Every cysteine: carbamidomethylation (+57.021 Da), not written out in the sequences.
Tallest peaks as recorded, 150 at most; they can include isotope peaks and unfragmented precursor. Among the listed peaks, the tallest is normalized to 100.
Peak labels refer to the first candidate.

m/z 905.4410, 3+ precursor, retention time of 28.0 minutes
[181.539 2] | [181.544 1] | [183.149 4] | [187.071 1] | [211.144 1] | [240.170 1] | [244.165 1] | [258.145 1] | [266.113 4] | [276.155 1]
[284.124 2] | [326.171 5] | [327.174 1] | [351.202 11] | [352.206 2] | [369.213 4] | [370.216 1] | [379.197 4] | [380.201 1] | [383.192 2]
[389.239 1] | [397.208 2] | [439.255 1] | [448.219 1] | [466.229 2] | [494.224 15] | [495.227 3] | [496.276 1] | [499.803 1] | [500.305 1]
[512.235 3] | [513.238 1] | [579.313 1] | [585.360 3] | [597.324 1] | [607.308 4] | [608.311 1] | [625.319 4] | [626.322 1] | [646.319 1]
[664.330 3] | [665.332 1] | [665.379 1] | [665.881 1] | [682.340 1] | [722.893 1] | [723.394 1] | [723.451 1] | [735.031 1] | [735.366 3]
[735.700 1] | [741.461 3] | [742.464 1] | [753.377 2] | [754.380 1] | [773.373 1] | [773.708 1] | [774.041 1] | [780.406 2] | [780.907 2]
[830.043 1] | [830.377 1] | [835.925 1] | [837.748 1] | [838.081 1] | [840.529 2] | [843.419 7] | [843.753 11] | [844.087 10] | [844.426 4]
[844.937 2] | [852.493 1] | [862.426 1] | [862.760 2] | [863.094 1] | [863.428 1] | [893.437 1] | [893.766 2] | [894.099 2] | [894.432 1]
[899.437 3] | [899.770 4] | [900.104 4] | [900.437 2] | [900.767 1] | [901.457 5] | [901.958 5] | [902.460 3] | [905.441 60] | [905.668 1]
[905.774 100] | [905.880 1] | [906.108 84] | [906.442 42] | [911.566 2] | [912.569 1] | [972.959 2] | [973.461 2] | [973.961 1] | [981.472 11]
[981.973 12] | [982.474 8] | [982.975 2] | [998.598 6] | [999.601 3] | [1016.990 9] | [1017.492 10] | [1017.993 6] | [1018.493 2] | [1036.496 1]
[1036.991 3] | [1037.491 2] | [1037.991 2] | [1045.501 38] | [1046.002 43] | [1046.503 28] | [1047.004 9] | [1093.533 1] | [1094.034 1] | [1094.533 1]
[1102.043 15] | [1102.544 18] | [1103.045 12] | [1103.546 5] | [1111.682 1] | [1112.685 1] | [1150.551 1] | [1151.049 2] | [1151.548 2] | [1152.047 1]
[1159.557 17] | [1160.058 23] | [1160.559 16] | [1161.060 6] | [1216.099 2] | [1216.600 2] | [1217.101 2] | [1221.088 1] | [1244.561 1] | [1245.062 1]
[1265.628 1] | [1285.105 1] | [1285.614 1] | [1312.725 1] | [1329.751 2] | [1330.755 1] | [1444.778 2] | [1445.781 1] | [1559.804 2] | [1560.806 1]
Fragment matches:
- 183.149: internal PI-CO
- 187.071: b2
- 211.144: internal PI
- 258.145: y2-H2O
- 266.113: b3-H2O
- 276.155: y2
- 284.124: b3
- 326.171: internal PID
- 327.174: internal PID isotope
- 369.213: a4
- 370.216: a4 isotope
- 379.197: b4-H2O
- 380.201: b4-H2O isotope
- 383.192: internal GPID
- 389.239: y3
- 397.208: b4
- 439.255: internal PIDL
- 494.224: b5-H2O
- 495.227: b5-H2O isotope
- 496.276: internal PIDLG
- 499.803: y9 2+
- 500.305: y9 2+ isotope
- 512.235: b5
- 513.238: b5 isotope
- 585.360: y5
- 597.324: a6
- 607.308: b6-H2O
- 608.311: b6-H2O isotope
- 625.319: b6
- 626.322: b6 isotope
- 664.330: b7-H2O
- 665.332: b7-H2O isotope
- 665.379: y11 2+
- 665.881: y11 2+ isotope
- 682.340: b7
- 722.893: y12 2+
- 723.394: y12 2+ isotope
- 723.451: y6-H2O
- 735.366: b8-H2O
- 741.461: y6
- 742.464: y6 isotope
- 753.377: b8
- 754.380: b8 isotope
- 780.406: y13 2+
- 780.907: y13 2+ isotope
- 835.925: y14-NH3 2+
- 840.529: y7
- 843.419: y22 3+
- 843.753: y22 3+ isotope
- 844.087: y22 3+ 2nd isotope
- 844.426: y22 3+ 3rd isotope
- 862.426: y23 3+
- 862.760: y23 3+ isotope
- 863.094: y23 3+ 2nd isotope
- 863.428: y23 3+ 3rd isotope
- 899.437: prec-H2O 3+
- 899.770: prec-H2O 3+ isotope
- 900.104: prec-H2O 3+ 2nd isotope
- 900.437: prec-H2O 3+ 3rd isotope
- 901.457: y15 2+
- 901.958: y15 2+ isotope
- 902.460: y15 2+ 2nd isotope
- 905.441: prec 3+
- 905.774: prec 3+ isotope
- 906.108: prec 3+ 2nd isotope
- 906.442: prec 3+ 3rd isotope
- 911.566: y8
- 912.569: y8 isotope
- 972.959: y16-NH3 2+
- 973.461: y16-NH3 2+ isotope
- 973.961: y16-NH3 2+ 2nd isotope
- 981.472: y16 2+
- 981.973: y16 2+ isotope
- 982.474: y16 2+ 2nd isotope
- 982.975: y16 2+ 3rd isotope
- 998.598: y9
- 999.601: y9 isotope
- 1016.990: y17 2+
- 1017.492: y17 2+ isotope
- 1017.993: y17 2+ 2nd isotope
- 1018.493: y17 2+ 3rd isotope
- 1036.496: y18-H2O 2+
- 1036.991: y18-NH3 2+
- 1037.491: y18-NH3 2+ isotope
- 1037.991: y18-NH3 2+ 2nd isotope
- 1045.501: y18 2+
- 1046.002: y18 2+ isotope
- 1046.503: y18 2+ 2nd isotope
- 1047.004: y18 2+ 3rd isotope
- 1093.533: y19-NH3 2+
- 1094.034: y19-NH3 2+ isotope
- 1094.533: y19-NH3 2+ 2nd isotope
- 1102.043: y19 2+
- 1102.544: y19 2+ isotope
- 1103.045: y19 2+ 2nd isotope
- 1103.546: y19 2+ 3rd isotope
- 1111.682: y10
- 1112.685: y10 isotope
- 1150.551: y20-H2O 2+
- 1151.049: y20-NH3 2+
- 1151.548: y20-NH3 2+ isotope
- 1152.047: y20-NH3 2+ 2nd isotope
- 1159.557: y20 2+
- 1160.058: y20 2+ isotope
- 1160.559: y20 2+ 2nd isotope
- 1161.060: y20 2+ 3rd isotope
- 1216.099: y21 2+
- 1216.600: y21 2+ isotope
- 1217.101: y21 2+ 2nd isotope
- 1312.725: y11-NH3
- 1329.751: y11
- 1330.755: y11 isotope
- 1444.778: y12
- 1445.781: y12 isotope
- 1559.804: y13
- 1560.806: y13 isotope
Top candidate: EGPIDLGACNQDDW[+31.9898]ISAVRPVIEK - fairly high, 90%
Mods: dioxidation on W14
Monoisotopic mass: 2713.3017 Da
Precursor error: -0.2 ppm
Share of listed intensity explained: 95%
Bonds covered: 20 of 23
Protein match: Ubiquitin carboxyl-terminal hydrolase isozyme L5 (UCHL5, Q9Y5K5)
Location: 183-206

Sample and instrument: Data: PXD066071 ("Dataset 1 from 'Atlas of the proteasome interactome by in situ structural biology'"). The sample is from Homo sapiens. Sample details: treatment: in situ SDA crosslinking with UV; fraction: SEC fraction 6. Digestion enzyme: trypsin. MS/MS acquired on Orbitrap Eclipse.